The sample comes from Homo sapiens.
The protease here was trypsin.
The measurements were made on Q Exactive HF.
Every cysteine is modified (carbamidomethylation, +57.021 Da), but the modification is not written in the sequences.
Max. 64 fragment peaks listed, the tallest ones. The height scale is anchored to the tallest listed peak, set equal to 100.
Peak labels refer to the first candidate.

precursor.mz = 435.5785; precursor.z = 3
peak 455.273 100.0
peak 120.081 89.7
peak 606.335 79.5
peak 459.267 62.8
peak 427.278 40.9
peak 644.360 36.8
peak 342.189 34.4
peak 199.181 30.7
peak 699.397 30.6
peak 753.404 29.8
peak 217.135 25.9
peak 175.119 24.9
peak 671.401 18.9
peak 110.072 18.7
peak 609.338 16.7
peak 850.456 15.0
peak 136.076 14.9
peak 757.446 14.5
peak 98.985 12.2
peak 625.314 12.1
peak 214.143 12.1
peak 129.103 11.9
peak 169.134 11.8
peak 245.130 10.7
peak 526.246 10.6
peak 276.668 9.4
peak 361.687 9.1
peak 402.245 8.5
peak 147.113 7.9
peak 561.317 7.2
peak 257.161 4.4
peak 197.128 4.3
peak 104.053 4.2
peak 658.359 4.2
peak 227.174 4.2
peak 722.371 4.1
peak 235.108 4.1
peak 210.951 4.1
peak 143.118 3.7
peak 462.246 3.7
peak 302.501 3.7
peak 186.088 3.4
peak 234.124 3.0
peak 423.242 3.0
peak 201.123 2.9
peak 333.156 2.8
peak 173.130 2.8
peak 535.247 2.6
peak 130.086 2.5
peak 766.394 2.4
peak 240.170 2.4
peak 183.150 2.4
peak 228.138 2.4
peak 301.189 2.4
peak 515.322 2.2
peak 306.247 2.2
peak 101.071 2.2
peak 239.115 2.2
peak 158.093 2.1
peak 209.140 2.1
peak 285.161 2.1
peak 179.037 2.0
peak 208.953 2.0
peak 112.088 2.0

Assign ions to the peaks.
101.07 = imm. Q, 112.09 = imm. R-NH3, 120.08 = imm. F, 158.09 = y1-NH3, 175.12 = y1, 186.09 = internal-QG, 217.14 = internal-PF-CO, 228.14 = b4++, 245.13 = internal-PF, 257.16 = y2-NH3, 276.67 = b5++, 333.16 = internal-FGQ, 342.19 = b3, 402.25 = y3, 427.28 = a4, 455.27 = b4, 459.27 = y4, 606.34 = y5, 671.40 = a6, 699.40 = b6, 753.40 = y6, 850.46 = y7

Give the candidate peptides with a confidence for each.
RQGIPFFGQVR (0.99)